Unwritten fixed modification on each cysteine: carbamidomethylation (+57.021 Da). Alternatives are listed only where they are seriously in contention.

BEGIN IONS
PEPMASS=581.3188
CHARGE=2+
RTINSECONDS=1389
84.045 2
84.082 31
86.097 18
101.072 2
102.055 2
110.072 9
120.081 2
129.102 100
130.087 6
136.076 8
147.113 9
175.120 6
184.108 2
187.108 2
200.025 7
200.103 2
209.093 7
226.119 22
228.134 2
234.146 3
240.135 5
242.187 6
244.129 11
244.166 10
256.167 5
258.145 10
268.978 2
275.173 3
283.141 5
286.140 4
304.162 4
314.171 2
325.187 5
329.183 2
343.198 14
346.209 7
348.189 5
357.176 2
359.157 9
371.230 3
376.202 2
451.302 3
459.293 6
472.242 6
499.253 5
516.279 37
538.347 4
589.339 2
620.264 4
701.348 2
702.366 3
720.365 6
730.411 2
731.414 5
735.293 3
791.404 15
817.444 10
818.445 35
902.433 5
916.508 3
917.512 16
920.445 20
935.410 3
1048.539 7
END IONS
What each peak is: y(1) +K (147.11); y(2) +S (234.15); y(3) +N (348.19); y(5) +PA (516.28); y(7) +GF (720.37); y(8) +A (791.40); y(9) +E (920.45); y(10) +K (1048.54); b(2) +LK (242.19); b(3) +E (371.23); y(1)-H2O (129.10); y(1)-NH3 (130.09); y(5)-NH3 (499.25); y(7)-H2O (702.37); y(9)-H2O (902.43); int. PAN (283.14); int. KEA (329.18); imm E-H2O (84.05); imm K-NH3 (84.08); imm L/I (86.10); imm E (102.06); imm F (120.08)
Potential peptides:
- LKEAGFPANSK [0.99]
Theoretical neutral mass: 1160.6190 Da
Matched intensity: 52%
Bond coverage: 8 of 10
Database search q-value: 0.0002
Neutral mass: 1160.623 Da
Further peaks fit a co-eluting peptide: DKVSAAEIAQK, charge 2, m/z 580.32; its peaks: b(2) (244.13); y(2) (275.17); b(3) (343.20); y(3) (346.21); y(4) (459.29); b(7) (701.35); y(7) (730.41); y(8) (817.44); y(9) (916.51)

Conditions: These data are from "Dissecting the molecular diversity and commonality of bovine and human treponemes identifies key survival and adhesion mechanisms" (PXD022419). Conditions of this sample: organism: Treponema phagedenis; material: cell pellet. For digestion, trypsin was used. The instrument in this experiment was Q Exactive.